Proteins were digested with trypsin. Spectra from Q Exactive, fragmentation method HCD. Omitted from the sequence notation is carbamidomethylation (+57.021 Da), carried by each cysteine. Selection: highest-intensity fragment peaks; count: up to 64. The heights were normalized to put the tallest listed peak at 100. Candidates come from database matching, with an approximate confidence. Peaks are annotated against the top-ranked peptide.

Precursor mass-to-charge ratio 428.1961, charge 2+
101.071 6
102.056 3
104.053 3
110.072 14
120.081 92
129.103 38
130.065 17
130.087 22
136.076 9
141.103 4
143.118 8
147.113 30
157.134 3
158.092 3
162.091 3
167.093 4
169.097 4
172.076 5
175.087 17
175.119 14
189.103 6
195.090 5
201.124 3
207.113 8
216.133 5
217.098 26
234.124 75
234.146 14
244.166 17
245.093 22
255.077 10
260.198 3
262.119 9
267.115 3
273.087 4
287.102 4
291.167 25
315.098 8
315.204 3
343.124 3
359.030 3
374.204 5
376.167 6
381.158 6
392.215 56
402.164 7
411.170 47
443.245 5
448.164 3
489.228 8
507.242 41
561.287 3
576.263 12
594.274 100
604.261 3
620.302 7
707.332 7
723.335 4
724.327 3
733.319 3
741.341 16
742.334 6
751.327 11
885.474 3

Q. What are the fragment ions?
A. y1 (147.113), y2 (234.146), y3 (291.167), y4 (392.215), y5 (507.242), y6 (594.274), y7 (741.341), b2 (262.119), y1-H2O (129.103), y1-NH3 (130.087), y2-H2O (216.133), y4-H2O (374.204), y5-H2O (489.228), y6-H2O (576.263), y7-H2O (723.335), b2-NH3 (245.093), a2 (234.124), imm(F) (120.081)

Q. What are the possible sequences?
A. NFSDTGSK [secure]

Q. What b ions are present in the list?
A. b2.

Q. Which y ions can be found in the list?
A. y1, y2, y3, y4, y5, y6 and y7.